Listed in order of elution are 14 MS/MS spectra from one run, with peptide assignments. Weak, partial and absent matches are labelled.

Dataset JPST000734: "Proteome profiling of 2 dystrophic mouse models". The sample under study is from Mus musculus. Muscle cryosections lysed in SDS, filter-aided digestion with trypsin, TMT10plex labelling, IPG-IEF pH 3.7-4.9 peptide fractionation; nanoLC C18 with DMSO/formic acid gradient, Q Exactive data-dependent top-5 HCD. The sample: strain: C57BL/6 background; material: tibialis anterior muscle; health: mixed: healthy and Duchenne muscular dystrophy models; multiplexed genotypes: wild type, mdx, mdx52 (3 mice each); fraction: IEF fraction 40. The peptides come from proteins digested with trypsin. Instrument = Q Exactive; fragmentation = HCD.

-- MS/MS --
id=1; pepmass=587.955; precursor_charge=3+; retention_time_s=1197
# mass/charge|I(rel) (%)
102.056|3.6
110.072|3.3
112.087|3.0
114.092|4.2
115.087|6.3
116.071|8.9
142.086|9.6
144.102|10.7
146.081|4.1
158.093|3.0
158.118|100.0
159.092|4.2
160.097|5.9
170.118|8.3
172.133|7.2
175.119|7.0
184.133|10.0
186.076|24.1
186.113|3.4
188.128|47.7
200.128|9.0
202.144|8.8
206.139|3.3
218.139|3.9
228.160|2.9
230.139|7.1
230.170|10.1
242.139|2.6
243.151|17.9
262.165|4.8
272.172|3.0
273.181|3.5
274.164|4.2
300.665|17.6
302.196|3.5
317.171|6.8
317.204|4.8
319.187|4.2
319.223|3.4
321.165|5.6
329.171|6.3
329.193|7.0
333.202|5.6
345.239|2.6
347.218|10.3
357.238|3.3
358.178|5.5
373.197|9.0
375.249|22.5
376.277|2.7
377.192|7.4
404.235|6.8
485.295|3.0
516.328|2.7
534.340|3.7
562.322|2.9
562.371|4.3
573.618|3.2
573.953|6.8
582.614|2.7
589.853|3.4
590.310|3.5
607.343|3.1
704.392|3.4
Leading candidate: [TMT6plex]-SSWRN[Deamidated]ADDDRGPR
Reliability: very likely
Not ruled out: [TMT6plex]-SSWRNADDDRGPR with an M+1 precursor (long shot)
Elemental formula: C69[13C]4H113N24[15N]O26
Backbone bonds with an ion: 9 of 12
Protein: Eukaryotic translation initiation factor 3 subunit A (Eif3a, P23116)
Order not fixed by the main ion series: R4-D7
Peak labels (top candidate): 112.087 imm(R-NH3), 158.093 y1-NH3, 159.092 imm(W), 175.119 y1, 230.170 cleaved tag, 243.151 y4++, 272.172 y2, 300.665 y5++, 317.204 b1, 329.193 y3, 358.178 y6++, 404.235 b2, 485.295 y4, 562.322 a3, 590.310 b3

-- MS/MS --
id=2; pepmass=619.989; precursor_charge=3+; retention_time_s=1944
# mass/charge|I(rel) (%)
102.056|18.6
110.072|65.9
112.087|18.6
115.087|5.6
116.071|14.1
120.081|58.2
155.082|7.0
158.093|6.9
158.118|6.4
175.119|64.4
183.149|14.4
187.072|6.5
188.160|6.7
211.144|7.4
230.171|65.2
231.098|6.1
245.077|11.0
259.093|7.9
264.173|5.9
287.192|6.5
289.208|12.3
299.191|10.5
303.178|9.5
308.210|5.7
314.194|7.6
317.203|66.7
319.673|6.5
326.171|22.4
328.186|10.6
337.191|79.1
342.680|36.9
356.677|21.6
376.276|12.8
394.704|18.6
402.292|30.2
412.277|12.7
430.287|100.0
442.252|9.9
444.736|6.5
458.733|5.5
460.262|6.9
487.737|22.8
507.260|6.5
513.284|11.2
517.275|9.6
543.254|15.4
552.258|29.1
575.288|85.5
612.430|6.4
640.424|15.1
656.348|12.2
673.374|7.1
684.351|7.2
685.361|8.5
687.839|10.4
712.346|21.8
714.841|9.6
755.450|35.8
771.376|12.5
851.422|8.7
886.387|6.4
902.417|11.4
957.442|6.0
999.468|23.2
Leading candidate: [TMT6plex]-SIPLDEGEDE[Methyl]AQRR
Reliability: very likely
Elemental formula: C74[13C]4H129N22[15N]O29
Backbone bonds with an ion: 8 of 13
Protein: Cytoplasmic dynein 1 heavy chain 1 (Dync1h1, Q9JHU4)
Order not fixed by the main ion series: P3-L4, G7-E8, E10-R13
Peak labels: 102.056 imm(E), 112.087 imm(R-NH3), 158.093 y1-NH3, 175.119 y1, 183.149 internal IP-CO, 187.072 internal EG, 211.144 internal IP, 230.171 cleaved tag, 231.098 internal DE[Methyl]-CO, 245.077 internal DE, 259.093 internal DE[Methyl], 289.208 a1, 314.194 y2-NH3, 317.203 b1, 326.171 internal PLD, 328.186 y5-H2O++, 337.191 y5++, 394.704 y6++, 402.292 a2, 412.277 b2-H2O, 430.287 b2, 442.252 y3-NH3, 487.737 y8++, 543.254 y9-H2O++, 552.258 y9++, 612.430 a4, 640.424 b4, 656.348 y5-NH3, 673.374 y5, 714.841 y12++, 755.450 b5, 771.376 y13++, 957.442 y8-NH3

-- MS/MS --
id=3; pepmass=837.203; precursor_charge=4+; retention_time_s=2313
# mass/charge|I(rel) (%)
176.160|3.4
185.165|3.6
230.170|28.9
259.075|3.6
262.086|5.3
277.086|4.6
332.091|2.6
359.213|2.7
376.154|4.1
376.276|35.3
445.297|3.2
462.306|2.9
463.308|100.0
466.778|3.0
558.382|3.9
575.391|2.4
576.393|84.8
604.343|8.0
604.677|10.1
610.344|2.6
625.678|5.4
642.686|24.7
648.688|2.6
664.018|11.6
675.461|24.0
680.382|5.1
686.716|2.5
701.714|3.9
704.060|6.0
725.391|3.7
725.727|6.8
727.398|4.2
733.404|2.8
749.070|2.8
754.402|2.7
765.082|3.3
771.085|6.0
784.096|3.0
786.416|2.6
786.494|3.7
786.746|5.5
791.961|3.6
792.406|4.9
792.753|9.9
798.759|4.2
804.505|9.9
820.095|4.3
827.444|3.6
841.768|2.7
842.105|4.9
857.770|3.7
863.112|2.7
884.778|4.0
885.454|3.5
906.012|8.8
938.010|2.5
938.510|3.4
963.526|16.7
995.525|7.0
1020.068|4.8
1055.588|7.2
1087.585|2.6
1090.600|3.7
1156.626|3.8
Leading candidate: [TMT6plex]-EK[TMT6plex]SEMK[TMT6plex]MEIDDLASN[Deamidated]MEVISK[TMT6plex] with an M+1 precursor
Reliability: likely
Not ruled out: [TMT6plex]-EK[TMT6plex]SEMK[TMT6plex]MEIDDLASNMEVISK[TMT6plex] with an M+2 precursor (long shot)
Protein: Myosin-1 (Myh1, Q5SX40)
Peak labels (top candidate): 230.170 cleaved tag, 359.213 b1, 376.276 y1, 445.297 y2-H2O, 463.308 y2, 466.778 b4++, 558.382 y3-H2O, 576.393 y3, 675.461 y4, 786.494 y5-H2O, 804.505 y5

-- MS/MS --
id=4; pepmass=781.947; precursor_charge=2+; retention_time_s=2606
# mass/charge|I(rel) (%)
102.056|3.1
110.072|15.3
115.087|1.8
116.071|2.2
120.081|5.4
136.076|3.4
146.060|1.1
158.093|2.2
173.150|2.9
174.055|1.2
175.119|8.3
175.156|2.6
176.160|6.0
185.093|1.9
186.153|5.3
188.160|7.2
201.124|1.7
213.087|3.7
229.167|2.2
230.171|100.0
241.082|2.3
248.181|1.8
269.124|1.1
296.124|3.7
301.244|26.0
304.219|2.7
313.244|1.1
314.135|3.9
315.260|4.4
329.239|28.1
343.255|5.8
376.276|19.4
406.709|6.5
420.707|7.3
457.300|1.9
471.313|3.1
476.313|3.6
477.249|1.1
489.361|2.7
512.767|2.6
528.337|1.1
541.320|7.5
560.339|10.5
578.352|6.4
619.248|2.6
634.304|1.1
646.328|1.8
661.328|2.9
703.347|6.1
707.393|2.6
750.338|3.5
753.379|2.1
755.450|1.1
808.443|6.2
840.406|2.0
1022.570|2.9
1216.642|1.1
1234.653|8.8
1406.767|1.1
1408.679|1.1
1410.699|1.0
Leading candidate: [TMT6plex]-VPDTITEW[Oxidation]K[TMT6plex]
Reliability: very likely
Elemental formula: C66[13C]8H117N13[15N]2O21
Backbone bonds with an ion: 6 of 8
Order not fixed by the main ion series: P2-D3, T4-I5
Peak labels: 102.056 imm(E), 230.171 cleaved tag, 296.124 internal PDT-H2O, 301.244 a1, 314.135 internal PDT, 329.239 b1, 376.276 y1, 541.320 b3, 560.339 y2-H2O, 578.352 y2, 707.393 y3, 755.450 b5, 808.443 y4, 1022.570 y6, 1216.642 y8-H2O, 1234.653 y8

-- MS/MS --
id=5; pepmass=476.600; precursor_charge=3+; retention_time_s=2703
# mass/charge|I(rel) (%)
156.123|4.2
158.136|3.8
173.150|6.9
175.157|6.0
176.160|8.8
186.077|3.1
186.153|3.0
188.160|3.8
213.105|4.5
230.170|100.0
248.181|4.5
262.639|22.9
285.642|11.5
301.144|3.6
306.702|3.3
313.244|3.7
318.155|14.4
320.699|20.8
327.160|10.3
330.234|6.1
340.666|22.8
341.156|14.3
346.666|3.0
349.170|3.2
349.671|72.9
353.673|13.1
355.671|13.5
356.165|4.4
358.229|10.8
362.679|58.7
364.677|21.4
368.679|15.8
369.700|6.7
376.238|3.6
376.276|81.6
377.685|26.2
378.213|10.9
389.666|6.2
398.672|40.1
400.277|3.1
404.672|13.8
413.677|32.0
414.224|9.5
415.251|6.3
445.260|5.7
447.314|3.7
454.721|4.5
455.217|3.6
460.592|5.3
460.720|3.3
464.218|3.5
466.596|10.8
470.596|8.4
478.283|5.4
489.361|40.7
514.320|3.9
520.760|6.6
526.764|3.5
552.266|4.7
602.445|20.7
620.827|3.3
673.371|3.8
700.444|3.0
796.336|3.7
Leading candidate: [TMT6plex]-QSVEDILK[TMT6plex] and a calcium ion in place of two protons (+37.947 Da), position not fixed by the fragments
Reliability: very likely
Protein: Phosphoglucomutase-1 (Pgm1, Q9D0F9)
Peak labels: 230.170 cleaved tag, 330.234 a1, 358.229 b1, 369.700 y4-NH3++, 376.276 y1, 378.213 y4++, 445.260 b2, 470.596 precursor-H2O+++, 489.361 y2, 602.445 y3, 673.371 b4

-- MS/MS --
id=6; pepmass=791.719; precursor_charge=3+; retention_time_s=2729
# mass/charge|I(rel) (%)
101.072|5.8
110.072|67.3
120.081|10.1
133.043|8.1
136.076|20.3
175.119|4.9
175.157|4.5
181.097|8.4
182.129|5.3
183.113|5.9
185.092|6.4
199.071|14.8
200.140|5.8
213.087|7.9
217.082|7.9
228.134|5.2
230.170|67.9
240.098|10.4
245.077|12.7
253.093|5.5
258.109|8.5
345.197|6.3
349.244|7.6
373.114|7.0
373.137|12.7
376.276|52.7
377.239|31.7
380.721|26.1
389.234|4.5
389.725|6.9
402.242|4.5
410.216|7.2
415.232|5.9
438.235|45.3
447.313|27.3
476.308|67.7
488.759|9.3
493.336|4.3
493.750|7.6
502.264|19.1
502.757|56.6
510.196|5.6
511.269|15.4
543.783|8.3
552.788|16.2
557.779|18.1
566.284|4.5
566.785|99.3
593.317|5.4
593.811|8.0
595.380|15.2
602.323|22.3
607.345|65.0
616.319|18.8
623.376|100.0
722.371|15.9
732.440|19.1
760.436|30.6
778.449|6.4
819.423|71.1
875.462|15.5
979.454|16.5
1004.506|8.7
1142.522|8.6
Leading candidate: [TMT6plex]-FVFHN[Deamidated]EQVYC[Carbamidomethyl]PDC[Carbamidomethyl]AK[TMT6plex]
Reliability: near certain
Elemental formula: C101[13C]8H159N23[15N]2O30S2
Backbone bonds with an ion: 14 of 14
Protein: Four and a half LIM domains protein 1 (Fhl1, P97447)
Order not fixed by the main ion series: none
Peak labels: 101.072 imm(Q), 110.072 imm(H), 120.081 imm(F), 133.043 imm(C(cam)), 136.076 imm(Y), 185.092 internal PD-CO, 200.140 internal QV-CO, 213.087 internal PD, 217.082 internal N[Deamidated]E-CO, 228.134 internal QV, 230.170 cleaved tag, 240.098 internal EQ-H2O, 245.077 internal N[Deamidated]E, 253.093 internal HN[Deamidated], 258.109 internal EQ, 349.244 a1, 373.137 internal N[Deamidated]EQ, 376.276 y1, 377.239 b1, 380.721 b4++, 410.216 y5++, 438.235 b5++, 447.313 y2, 476.308 b2, 493.750 b6-H2O++, 502.757 b6++, 510.196 internal HN[Deamidated]EQ, 557.779 b7-H2O++, 566.785 b7++, 595.380 a3, 607.345 y3, 616.319 b8++, 623.376 b3, 722.371 y4, 732.440 a4, 760.436 b4, 819.423 y5, 875.462 b5, 979.454 y6, 1004.506 b6, 1142.522 y7

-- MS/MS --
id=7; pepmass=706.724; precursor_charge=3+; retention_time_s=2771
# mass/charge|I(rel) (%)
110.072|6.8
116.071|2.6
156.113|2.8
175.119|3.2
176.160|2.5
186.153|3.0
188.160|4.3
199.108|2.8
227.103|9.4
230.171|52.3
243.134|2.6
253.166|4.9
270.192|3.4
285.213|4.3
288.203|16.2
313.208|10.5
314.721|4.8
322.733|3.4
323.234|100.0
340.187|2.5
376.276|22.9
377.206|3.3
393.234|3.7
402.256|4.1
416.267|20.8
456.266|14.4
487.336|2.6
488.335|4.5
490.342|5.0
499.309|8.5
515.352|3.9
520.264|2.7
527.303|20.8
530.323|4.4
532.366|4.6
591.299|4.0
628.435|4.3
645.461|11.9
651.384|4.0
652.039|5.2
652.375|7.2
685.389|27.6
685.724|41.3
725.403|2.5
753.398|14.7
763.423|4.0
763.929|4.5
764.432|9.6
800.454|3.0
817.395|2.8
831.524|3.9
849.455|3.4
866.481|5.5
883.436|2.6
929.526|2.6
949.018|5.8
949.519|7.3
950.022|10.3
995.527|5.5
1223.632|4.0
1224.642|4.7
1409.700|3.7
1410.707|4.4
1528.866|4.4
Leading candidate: [TMT6plex]-M[Oxidation]E[Methyl]APEIELDADLRK[TMT6plex]
Reliability: very likely
Elemental formula: C86[13C]8H158N20[15N]2O30S
Backbone bonds with an ion: 8 of 13
Protein: Titin (Ttn, A2ASS6)
Order not fixed by the main ion series: P4-E5, I6-E7, L8-D9, A10-D11, L12-R13
Peak labels: 230.171 cleaved tag, 314.721 y3-NH3++, 323.234 y3++, 340.187 internal PEI, 376.276 y1, 377.206 b1, 416.267 y5++, 456.266 b2-CH4SO, 515.352 y2-NH3, 520.264 b2, 527.303 b3-CH4SO, 530.323 y7++, 591.299 b3, 628.435 y3-NH3, 645.461 y3, 651.384 y9++, 685.389 precursor-CH4SO+++, 685.724 precursor-CH4SO+++ isotope, 753.398 b5-CH4SO, 764.432 y11++, 817.395 b5, 831.524 y5, 866.481 b6-CH4SO, 929.526 y6-NH3, 995.527 b7-CH4SO, 1223.632 b9-CH4SO, 1224.642 b9-CH4SO isotope, 1409.700 b11-CH4SO, 1410.707 b11-CH4SO isotope

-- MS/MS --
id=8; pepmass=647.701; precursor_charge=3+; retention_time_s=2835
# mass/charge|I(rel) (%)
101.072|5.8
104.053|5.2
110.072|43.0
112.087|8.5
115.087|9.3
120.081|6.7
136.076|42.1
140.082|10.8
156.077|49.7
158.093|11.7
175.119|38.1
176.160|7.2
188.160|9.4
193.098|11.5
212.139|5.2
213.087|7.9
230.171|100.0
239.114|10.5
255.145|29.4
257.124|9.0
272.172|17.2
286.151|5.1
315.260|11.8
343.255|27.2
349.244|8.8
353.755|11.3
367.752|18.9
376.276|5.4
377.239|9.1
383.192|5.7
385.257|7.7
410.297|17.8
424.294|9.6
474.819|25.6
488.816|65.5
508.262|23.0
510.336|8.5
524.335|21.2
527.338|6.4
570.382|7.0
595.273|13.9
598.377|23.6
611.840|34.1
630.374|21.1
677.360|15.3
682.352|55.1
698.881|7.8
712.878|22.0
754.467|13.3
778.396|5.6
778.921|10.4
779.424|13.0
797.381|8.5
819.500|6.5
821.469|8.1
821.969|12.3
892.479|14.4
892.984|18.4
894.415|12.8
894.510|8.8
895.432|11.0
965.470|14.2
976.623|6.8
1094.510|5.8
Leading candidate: [TMT6plex]-FK[TMT6plex]LEAPDAD[Dehydrated]ELPR
Reliability: likely
Not ruled out: [TMT6plex]-FK[TMT6plex]LEAPDADE[Dehydrated]LPR (long shot)
Protein: Aconitate hydratase, mitochondrial (Aco2, Q99KI0)
Peak labels (top candidate): 112.087 imm(R-NH3), 120.081 imm(F), 158.093 y1-NH3, 175.119 y1, 230.171 cleaved tag, 255.145 y2-NH3, 272.172 y2, 349.244 a1, 367.752 b2++, 377.239 b1, 385.257 y3, 424.294 b3++, 488.816 b4++, 524.335 b5++, 630.374 b7++, 682.352 y6, 778.921 b10++, 779.424 b10++ isotope, 797.381 y7, 965.470 y9, 976.623 b4, 1094.510 y10

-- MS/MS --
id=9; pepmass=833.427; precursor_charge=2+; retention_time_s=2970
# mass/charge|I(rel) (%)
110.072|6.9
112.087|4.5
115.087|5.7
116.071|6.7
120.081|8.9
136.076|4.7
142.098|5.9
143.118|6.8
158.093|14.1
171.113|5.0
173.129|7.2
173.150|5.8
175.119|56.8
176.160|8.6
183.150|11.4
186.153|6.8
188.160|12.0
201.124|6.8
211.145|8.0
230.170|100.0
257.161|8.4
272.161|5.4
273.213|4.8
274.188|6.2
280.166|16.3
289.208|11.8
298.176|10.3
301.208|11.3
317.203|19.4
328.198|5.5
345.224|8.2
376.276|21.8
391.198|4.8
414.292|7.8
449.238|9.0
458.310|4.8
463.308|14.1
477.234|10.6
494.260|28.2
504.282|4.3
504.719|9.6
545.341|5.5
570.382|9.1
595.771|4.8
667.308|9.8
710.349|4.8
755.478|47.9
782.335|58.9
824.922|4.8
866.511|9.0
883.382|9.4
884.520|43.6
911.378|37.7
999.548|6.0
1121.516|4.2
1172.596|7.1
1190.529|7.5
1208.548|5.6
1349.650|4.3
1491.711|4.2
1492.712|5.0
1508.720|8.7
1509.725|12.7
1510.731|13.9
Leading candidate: [TMT6plex]-SC[Carbamidomethyl]W[Trp->Kynurenin]DEPLSIAVR
Reliability: very likely
Elemental formula: C69[13C]4H117N18[15N]O23S
Backbone bonds with an ion: 10 of 11
Order not fixed by the main ion series: P6-L7
Peak labels: 112.087 imm(R-NH3), 143.118 internal AV-CO, 158.093 y1-NH3, 171.113 internal AV, 173.129 internal LS-CO, 175.119 y1, 183.150 internal PL-CO, 201.124 internal LS, 211.145 internal PL, 230.170 cleaved tag, 257.161 y2-NH3, 272.161 internal SIA, 274.188 y2, 280.166 internal PLS-H2O, 289.208 a1, 298.176 internal PLS, 317.203 b1, 328.198 y3-NH3, 345.224 y3, 449.238 a2, 458.310 y4, 477.234 b2, 545.341 y5, 667.308 b3, 755.478 y7, 782.335 b4, 824.922 precursor-NH3++, 866.511 y8-H2O, 883.382 a5, 884.520 y8, 911.378 b5, 999.548 y9, 1121.516 b7, 1172.596 y10-NH3, 1190.529 b8-H2O, 1208.548 b8, 1349.650 y11

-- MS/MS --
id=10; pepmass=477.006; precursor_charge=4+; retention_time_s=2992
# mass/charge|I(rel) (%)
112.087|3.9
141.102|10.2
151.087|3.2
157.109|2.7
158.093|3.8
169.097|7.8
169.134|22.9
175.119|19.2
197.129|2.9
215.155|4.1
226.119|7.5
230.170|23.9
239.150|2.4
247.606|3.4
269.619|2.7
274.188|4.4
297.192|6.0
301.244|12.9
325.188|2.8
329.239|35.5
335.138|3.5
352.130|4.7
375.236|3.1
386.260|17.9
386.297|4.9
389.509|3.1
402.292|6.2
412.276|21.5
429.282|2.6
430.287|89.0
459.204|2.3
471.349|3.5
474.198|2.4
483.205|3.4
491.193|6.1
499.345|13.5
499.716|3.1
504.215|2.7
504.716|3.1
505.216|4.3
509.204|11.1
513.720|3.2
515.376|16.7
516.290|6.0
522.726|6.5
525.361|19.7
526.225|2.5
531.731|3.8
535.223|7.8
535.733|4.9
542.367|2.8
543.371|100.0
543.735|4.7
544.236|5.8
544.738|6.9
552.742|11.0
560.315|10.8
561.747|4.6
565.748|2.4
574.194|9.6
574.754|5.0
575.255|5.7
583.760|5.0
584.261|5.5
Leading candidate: [TMT6plex]-VTIPVPAGVEDGQTVR and a calcium ion in place of two protons (+37.947 Da), position not fixed by the fragments
Reliability: very likely
Protein: DnaJ homolog subfamily A member 3, mitochondrial (Dnaja3, Q99M87)
Peak labels: 112.087 imm(R-NH3), 141.102 internal PA-CO, 157.109 y1-H2O, 158.093 y1-NH3, 169.097 internal PA, 169.134 internal PV-CO, 175.119 y1, 197.129 internal PV, 226.119 internal PAG, 230.170 cleaved tag, 274.188 y2, 301.244 a1, 325.188 internal VPAG, 329.239 b1, 375.236 y3, 402.292 a2, 412.276 b2-H2O, 430.287 b2, 499.716 y9++, 515.376 a3, 525.361 b3-H2O, 526.225 y10-H2O++, 543.371 b3, 560.315 y5, 574.754 y11-H2O++, 575.255 y11-H2O++ isotope, 583.760 y11++, 584.261 y11++ isotope

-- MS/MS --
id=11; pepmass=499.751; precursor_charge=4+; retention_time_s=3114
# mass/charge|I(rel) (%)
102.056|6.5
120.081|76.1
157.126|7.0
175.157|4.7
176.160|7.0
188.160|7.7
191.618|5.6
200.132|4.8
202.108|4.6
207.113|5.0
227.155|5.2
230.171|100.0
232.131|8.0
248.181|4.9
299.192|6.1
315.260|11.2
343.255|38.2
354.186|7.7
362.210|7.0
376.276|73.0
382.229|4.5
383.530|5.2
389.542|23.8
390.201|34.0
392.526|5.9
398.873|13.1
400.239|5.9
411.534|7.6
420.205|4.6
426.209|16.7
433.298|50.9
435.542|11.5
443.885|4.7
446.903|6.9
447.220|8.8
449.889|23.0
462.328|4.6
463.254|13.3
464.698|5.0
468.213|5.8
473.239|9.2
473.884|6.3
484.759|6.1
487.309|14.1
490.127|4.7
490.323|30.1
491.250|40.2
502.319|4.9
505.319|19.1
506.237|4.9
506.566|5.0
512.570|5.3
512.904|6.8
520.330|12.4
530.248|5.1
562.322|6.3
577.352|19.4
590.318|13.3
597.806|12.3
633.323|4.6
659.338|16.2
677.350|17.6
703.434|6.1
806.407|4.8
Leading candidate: [TMT6plex]-C[Carbamidomethyl]TVSFLLSEDGSGK[TMT6plex] with a calcium ion in place of two protons (+37.947 Da) (unlocalised)
Reliability: very likely
Protein: Hexokinase-1 (Hk1, P17710)
Peak labels: 102.056 imm(E), 120.081 imm(F), 230.171 cleaved tag, 362.210 a1, 376.276 y1, 390.201 b1, 433.298 y2, 463.254 a2, 464.698 y7-H2O++, 473.239 b2-H2O, 491.250 b2, 502.319 y3-H2O, 520.330 y3, 530.248 y8++, 562.322 a3, 577.352 y4, 590.318 b3, 659.338 b4-H2O, 677.350 b4, 806.407 b5-H2O

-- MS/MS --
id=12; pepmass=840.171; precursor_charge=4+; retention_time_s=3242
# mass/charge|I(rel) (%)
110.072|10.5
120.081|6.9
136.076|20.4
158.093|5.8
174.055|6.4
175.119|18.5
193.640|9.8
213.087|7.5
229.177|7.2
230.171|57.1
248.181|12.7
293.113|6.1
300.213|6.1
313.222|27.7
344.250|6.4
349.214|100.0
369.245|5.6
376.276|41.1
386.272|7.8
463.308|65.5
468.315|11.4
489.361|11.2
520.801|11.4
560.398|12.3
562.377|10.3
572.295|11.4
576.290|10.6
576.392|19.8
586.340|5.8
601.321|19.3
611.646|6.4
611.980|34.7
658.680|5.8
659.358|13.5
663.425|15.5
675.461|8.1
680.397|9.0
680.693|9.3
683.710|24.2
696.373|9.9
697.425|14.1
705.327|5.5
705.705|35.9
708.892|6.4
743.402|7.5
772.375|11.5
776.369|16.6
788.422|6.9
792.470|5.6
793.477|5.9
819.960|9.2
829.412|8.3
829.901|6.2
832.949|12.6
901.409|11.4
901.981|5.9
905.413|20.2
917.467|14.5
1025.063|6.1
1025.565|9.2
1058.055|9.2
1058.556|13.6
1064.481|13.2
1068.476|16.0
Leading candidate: [TMT6plex]-RVPDITECK[TMT6plex]EGDVLCIYEAEM[Oxidation]QWR
Reliability: toss-up
Not ruled out: [TMT6plex]-RVPDITECK[TMT6plex]EGDVLCIYEAEMQW[Oxidation]R (long shot)
Peak labels (top candidate): 136.076 imm(Y), 158.093 y1-NH3, 175.119 y1, 193.640 b1++, 230.171 cleaved tag, 349.214 b4++, 386.272 b1, 468.315 b2-NH3, 520.801 b7++, 572.295 y4-CH4SO, 601.321 b12+++, 659.358 internal K[TMT6plex]EGD, 680.397 b4-NH3, 697.425 b4, 772.375 y6-CH4SO, 793.477 b5-NH3, 1064.481 y8-CH4SO

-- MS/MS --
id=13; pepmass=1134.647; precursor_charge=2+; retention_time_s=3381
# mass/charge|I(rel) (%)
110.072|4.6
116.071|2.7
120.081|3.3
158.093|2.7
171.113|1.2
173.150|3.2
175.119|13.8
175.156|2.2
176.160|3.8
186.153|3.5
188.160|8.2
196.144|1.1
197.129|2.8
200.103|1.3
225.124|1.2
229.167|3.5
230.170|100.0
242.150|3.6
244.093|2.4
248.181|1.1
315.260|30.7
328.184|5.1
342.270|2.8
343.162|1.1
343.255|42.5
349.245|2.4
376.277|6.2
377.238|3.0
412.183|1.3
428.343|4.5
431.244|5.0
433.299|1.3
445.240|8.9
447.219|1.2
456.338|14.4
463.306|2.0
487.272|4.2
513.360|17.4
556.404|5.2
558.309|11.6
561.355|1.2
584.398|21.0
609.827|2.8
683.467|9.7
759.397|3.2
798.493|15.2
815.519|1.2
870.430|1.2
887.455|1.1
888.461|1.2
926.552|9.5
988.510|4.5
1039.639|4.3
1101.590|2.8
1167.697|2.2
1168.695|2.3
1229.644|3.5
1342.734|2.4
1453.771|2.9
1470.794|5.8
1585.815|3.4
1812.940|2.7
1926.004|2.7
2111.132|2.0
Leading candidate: [TMT6plex]-IIGAVDQIQLTQAQLE[Methyl]ER
Reliability: toss-up
Not ruled out: [TMT6plex]-IIGAVDQIQLTQAQLEE[Methyl]R (toss-up)
Protein: Caveolae-associated protein 1 (Cavin1, O54724)
Peak labels (top candidate): 158.093 y1-NH3, 171.113 internal IG, 175.119 y1, 200.103 internal QA, 230.170 cleaved tag, 242.150 internal QI, 244.093 internal DQ, 315.260 a1, 343.162 internal VDQ, 343.255 b1, 428.343 a2, 447.219 y3, 456.338 b2, 513.360 b3, 556.404 a4, 584.398 b4, 683.467 b5, 759.397 y6, 798.493 b6, 870.430 y7-NH3, 887.455 y7, 888.461 y7 isotope, 926.552 b7, 988.510 y8, 1039.639 b8, 1101.590 y9, 1167.697 b9, 1168.695 b9 isotope, 1229.644 y10, 1342.734 y11, 1453.771 y12-NH3, 1470.794 y12, 1585.815 y13, 1812.940 y16

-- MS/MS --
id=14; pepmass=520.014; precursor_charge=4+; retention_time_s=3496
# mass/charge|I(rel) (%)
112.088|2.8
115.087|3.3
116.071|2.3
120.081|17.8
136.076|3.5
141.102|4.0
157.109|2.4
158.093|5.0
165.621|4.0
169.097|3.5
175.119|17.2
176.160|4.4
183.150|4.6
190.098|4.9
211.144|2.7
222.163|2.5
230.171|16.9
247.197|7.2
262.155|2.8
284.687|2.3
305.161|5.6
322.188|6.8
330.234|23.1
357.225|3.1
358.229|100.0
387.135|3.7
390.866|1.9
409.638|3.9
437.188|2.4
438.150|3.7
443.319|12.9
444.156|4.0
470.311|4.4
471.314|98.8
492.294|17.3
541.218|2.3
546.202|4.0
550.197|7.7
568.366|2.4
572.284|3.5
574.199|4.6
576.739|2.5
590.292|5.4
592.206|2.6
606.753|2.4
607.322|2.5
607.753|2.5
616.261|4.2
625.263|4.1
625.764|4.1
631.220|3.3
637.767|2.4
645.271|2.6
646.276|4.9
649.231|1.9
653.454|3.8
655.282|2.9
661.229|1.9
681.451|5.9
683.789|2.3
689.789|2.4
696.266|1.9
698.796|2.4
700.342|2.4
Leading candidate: [TMT6plex]-QLPLSPAYFGEDGIFR with a calcium ion in place of two protons (+37.947 Da) (unlocalised)
Reliability: very likely
Protein: Pre-B-cell leukemia transcription factor-interacting protein 1 (Pbxip1, Q3TVI8)
Peak labels: 112.088 imm(R-NH3), 120.081 imm(F), 136.076 imm(Y), 141.102 internal PA-CO, 157.109 y1-H2O, 158.093 y1-NH3, 169.097 internal PA, 175.119 y1, 183.150 internal LP-CO, 211.144 internal LP, 230.171 cleaved tag, 305.161 y2-NH3, 322.188 y2, 330.234 a1, 358.229 b1, 443.319 a2, 471.314 b2, 492.294 y4, 568.366 b3, 606.753 y10++, 645.271 y5, 646.276 y11-H2O++, 653.454 a4, 655.282 y11++, 681.451 b4, 689.789 y12-H2O++, 698.796 y12++